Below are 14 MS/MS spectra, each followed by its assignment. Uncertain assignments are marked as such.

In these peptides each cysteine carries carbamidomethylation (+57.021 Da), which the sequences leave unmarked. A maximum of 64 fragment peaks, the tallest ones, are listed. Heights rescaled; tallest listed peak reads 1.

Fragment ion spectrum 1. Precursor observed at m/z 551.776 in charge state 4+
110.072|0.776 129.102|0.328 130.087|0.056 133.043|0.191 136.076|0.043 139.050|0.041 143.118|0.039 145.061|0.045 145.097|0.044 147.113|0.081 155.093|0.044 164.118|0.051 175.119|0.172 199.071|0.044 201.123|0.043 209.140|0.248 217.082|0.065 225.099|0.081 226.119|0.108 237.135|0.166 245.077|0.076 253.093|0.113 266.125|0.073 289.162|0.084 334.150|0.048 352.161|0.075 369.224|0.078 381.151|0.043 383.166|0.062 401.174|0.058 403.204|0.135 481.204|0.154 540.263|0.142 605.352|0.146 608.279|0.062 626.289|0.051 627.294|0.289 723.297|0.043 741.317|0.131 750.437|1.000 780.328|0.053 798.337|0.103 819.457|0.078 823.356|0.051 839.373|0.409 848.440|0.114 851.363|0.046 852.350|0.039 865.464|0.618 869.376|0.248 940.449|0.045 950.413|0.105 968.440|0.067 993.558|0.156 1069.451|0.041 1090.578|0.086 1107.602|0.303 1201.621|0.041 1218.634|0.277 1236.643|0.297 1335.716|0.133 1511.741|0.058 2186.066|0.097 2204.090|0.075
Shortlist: unidentified

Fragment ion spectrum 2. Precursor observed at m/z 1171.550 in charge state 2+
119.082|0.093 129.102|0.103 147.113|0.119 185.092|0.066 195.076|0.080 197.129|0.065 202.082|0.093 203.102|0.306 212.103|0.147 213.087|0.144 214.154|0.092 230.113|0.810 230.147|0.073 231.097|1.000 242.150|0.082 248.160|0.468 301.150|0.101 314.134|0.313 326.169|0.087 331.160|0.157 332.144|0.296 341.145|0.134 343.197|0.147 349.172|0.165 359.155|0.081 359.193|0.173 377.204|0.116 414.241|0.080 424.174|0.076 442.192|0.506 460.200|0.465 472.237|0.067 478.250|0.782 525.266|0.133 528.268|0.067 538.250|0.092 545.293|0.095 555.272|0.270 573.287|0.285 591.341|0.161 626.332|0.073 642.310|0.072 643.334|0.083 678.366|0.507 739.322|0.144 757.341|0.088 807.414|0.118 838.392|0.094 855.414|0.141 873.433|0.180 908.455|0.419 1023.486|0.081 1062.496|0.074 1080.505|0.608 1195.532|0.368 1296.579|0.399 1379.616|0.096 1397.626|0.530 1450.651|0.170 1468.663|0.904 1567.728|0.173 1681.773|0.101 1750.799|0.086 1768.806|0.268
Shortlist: no confident match

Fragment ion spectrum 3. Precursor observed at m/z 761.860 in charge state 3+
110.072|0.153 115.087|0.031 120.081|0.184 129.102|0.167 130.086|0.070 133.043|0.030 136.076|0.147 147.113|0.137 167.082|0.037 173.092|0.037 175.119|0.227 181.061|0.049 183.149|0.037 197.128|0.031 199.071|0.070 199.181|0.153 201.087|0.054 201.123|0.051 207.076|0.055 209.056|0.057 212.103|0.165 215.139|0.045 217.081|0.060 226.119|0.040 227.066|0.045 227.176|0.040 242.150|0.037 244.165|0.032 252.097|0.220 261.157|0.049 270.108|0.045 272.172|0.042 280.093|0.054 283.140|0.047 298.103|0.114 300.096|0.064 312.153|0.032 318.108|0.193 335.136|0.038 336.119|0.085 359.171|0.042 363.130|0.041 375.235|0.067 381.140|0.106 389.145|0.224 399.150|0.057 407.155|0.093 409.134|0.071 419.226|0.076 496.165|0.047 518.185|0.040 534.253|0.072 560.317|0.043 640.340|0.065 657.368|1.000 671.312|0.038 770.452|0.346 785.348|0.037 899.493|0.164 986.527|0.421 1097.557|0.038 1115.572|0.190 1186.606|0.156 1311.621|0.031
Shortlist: no reliable match

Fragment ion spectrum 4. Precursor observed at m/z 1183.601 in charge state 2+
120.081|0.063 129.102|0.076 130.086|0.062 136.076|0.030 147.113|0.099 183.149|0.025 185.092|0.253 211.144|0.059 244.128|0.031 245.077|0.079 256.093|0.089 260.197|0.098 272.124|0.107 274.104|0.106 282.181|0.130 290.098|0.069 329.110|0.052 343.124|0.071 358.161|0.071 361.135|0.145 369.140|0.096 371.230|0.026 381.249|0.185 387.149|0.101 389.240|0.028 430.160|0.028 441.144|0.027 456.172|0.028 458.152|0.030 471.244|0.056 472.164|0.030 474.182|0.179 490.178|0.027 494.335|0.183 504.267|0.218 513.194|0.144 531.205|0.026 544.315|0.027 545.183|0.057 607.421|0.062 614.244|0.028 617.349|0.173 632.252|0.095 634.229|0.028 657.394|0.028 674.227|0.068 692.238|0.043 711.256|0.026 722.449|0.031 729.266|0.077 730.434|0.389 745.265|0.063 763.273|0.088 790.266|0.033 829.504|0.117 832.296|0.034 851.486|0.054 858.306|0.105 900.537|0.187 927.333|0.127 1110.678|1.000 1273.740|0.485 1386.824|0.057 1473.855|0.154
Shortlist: none found

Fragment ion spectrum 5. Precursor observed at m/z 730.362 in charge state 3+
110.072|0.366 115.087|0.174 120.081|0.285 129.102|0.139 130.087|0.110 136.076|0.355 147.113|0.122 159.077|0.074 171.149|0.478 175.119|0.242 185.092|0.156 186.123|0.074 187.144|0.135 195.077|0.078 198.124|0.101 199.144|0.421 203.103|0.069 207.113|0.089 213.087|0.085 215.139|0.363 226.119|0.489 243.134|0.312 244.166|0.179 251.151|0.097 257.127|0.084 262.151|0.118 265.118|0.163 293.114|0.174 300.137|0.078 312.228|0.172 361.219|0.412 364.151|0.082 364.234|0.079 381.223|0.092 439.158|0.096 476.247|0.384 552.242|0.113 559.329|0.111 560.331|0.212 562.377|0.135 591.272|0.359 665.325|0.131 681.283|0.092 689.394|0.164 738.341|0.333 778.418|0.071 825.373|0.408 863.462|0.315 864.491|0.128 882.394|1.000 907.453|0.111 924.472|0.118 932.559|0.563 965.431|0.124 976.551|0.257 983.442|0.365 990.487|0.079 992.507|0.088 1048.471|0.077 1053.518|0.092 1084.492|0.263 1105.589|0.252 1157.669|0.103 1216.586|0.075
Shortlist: none found

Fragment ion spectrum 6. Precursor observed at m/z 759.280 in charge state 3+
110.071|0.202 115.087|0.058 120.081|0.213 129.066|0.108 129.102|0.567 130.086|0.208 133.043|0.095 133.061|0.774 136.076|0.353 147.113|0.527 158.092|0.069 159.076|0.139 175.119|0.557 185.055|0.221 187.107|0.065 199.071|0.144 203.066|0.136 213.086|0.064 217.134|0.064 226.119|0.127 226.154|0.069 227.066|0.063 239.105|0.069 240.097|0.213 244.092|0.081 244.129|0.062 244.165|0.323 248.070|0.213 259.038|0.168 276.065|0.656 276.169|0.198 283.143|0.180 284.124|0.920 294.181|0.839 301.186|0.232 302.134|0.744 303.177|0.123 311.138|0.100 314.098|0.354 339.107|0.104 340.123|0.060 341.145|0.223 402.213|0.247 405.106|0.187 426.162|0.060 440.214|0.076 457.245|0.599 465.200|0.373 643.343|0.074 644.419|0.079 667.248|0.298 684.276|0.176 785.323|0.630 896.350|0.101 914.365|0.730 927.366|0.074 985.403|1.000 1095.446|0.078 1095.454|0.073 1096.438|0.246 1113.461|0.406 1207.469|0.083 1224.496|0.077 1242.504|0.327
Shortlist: unknown

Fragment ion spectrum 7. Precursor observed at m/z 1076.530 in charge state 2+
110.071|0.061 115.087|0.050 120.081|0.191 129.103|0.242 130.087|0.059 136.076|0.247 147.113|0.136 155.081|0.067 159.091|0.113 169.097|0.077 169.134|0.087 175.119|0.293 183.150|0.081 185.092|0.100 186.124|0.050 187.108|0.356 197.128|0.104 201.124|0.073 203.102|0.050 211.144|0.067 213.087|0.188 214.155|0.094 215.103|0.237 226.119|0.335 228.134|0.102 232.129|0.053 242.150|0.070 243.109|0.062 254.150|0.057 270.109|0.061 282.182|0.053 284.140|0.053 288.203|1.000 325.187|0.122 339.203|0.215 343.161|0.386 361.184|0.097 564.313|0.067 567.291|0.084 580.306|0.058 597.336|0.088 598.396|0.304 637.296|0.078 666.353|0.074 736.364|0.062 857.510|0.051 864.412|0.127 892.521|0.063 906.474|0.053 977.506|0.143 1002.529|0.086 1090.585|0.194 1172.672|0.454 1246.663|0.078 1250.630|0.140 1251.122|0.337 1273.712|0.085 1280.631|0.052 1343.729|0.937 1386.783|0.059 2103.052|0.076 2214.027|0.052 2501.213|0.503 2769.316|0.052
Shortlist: unidentified

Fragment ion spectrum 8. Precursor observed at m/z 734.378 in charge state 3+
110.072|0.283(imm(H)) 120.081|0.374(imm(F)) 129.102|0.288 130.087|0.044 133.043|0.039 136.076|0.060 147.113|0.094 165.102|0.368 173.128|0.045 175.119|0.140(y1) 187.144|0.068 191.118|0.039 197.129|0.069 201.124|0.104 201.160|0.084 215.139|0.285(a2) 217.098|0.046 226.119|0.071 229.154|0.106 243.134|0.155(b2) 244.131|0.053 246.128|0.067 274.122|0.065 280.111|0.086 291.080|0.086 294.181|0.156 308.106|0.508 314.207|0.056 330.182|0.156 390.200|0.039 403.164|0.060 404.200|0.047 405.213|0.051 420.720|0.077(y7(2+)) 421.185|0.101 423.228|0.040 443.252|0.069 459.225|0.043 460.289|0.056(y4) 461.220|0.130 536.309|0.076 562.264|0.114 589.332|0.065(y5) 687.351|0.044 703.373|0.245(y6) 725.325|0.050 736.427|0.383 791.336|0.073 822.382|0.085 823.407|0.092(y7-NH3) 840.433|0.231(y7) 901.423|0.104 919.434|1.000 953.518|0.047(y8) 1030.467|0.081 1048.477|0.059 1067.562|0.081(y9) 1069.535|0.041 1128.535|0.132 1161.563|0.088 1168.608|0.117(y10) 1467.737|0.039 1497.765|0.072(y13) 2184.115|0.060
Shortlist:
* ELADKFDTLTNLHNETLAR: 98%
Molecular formula: C95H153N27O33 | Cleavages seen: 10 of 18

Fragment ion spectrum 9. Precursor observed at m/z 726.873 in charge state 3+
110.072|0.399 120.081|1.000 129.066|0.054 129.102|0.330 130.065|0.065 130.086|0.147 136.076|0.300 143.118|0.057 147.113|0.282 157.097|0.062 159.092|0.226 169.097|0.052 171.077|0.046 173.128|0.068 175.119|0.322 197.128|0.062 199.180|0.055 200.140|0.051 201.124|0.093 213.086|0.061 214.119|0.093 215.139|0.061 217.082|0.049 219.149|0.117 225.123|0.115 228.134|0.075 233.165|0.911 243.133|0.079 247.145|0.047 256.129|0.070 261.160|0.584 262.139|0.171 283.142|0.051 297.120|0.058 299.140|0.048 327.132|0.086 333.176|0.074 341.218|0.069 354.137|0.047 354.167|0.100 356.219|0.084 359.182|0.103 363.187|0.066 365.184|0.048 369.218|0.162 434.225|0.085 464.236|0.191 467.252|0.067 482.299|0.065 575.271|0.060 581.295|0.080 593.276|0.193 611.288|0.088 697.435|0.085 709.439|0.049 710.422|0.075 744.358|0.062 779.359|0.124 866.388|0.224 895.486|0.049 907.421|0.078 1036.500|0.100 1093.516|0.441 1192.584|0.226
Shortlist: unassigned

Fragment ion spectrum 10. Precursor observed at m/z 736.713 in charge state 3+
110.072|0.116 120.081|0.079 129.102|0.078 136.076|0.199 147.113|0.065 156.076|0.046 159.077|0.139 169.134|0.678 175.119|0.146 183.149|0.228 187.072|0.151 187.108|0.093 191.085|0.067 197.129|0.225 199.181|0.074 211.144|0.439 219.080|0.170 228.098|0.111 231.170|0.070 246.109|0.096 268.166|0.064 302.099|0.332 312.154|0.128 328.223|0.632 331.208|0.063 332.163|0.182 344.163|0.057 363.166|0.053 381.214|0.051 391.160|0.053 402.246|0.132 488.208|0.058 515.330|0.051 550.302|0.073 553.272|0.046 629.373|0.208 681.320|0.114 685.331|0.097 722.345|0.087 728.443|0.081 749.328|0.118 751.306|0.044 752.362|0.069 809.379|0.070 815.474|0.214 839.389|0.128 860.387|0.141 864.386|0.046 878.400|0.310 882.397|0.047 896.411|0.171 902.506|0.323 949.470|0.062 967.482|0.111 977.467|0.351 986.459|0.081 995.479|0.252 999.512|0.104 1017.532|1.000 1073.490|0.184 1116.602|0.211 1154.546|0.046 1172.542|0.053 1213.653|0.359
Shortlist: no confident match

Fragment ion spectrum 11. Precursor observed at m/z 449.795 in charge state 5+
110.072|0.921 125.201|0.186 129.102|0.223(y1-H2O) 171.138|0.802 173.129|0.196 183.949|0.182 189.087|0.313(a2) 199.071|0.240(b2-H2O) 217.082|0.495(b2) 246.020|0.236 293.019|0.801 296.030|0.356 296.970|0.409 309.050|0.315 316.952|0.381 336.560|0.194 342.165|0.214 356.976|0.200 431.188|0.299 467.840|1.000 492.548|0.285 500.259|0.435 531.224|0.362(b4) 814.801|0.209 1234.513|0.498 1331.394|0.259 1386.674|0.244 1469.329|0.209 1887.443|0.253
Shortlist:
* SEWQATCCNMKDVCGASLK: 45%

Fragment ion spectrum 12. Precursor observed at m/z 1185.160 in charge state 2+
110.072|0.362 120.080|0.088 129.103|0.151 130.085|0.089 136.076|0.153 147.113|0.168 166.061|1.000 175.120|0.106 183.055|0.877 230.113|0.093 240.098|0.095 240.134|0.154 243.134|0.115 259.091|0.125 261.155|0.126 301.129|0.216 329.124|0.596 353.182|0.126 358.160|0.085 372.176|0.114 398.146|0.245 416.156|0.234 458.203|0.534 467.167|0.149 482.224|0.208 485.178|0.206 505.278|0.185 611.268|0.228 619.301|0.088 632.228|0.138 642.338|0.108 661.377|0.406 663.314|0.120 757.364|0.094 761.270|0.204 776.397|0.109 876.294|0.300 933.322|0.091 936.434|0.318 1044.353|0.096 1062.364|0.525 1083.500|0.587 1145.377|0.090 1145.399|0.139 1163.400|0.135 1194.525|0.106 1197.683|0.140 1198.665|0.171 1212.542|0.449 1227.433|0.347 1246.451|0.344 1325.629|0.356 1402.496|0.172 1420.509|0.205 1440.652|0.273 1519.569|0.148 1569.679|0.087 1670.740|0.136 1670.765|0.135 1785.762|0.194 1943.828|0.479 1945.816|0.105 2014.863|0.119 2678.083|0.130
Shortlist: unknown

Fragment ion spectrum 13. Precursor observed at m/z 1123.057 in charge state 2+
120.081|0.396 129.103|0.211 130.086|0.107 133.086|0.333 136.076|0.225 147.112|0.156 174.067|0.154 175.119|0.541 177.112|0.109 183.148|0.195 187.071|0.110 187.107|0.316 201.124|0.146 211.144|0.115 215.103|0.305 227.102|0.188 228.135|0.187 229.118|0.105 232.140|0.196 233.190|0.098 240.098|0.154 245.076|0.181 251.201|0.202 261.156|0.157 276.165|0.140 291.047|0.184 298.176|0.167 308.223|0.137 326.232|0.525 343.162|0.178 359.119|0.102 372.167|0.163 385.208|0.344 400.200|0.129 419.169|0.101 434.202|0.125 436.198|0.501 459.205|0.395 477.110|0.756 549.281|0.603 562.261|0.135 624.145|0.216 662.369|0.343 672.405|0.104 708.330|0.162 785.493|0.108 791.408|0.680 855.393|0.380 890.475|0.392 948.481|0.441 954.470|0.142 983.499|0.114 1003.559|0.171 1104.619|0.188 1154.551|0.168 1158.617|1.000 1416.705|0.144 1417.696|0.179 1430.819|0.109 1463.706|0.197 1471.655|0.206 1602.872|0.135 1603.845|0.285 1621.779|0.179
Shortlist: no peptide assigned

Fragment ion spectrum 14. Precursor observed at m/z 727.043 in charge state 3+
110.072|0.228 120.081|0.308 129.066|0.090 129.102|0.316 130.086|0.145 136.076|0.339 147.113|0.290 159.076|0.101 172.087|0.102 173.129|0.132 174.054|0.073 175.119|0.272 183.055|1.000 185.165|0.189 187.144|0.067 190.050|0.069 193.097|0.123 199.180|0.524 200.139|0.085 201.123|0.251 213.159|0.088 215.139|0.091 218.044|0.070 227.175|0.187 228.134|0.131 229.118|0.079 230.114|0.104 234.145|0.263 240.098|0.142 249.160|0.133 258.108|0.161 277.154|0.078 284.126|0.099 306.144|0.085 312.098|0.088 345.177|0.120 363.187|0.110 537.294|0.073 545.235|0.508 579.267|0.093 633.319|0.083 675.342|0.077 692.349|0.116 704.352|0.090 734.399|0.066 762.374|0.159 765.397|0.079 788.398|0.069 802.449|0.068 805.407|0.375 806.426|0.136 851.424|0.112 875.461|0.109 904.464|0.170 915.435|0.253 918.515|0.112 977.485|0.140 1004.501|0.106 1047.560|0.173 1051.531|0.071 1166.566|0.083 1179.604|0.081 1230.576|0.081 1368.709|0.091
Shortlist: not identified

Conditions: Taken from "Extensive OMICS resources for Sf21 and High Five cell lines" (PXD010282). The study covers Spodoptera frugiperda and Trichoplusia ni. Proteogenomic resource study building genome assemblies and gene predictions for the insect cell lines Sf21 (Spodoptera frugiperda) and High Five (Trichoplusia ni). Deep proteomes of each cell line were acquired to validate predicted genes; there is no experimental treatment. Digestion: trypsin. Fragments with a clear isotope pattern were recalculated as singly charged ions.